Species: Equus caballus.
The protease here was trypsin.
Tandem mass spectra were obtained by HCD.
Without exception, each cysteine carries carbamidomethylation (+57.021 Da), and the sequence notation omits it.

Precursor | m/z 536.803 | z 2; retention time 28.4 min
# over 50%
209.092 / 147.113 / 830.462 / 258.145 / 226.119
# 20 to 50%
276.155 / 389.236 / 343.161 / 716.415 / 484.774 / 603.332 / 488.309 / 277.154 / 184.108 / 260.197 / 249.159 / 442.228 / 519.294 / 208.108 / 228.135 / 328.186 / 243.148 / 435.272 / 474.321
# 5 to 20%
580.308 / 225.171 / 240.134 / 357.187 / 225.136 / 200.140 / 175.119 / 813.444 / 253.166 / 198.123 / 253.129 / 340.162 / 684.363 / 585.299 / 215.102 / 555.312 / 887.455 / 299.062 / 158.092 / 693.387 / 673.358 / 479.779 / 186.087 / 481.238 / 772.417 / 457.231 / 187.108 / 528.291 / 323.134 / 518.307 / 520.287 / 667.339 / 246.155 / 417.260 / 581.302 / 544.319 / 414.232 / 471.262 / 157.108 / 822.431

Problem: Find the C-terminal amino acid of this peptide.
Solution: K, lysine.

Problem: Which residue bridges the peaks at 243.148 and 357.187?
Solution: The spacing of 114.039 matches asparagine (N), whose residue mass is 114.043.

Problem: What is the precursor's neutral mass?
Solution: Neutral mass = 2 × (m/z − 1.00728) = 1071.591 Da.

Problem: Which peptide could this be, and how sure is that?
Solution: NKNIDVLEK
Est. probability: 99%

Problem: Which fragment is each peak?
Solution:
y1	147.113
y2	276.155
y3	389.236
y4	488.309
y5	603.332
y6	716.415
y7	830.462
y8²⁺	479.779
b2	243.148
b3	357.187
b5	585.299
b6	684.363
y2-H2O	258.145
y7-NH3	813.444
y8-NH3²⁺	471.262
b2-H2O	225.136
b2-NH3	226.119
b3-NH3	340.162
b6-NH3	667.339
parent-NH3²⁺	528.291
int. DV-CO	187.108
int. NI-CO	200.140
int. DV	215.102
int. NI	228.135
int. IDV	328.186
int. NID	343.161
int. NIDV	442.228
int. DVLE	457.231

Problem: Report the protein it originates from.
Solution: CN hydrolase domain-containing protein (A0A9L0RVT4), residues 55 to 63 (other genes whose proteins hold it: 2).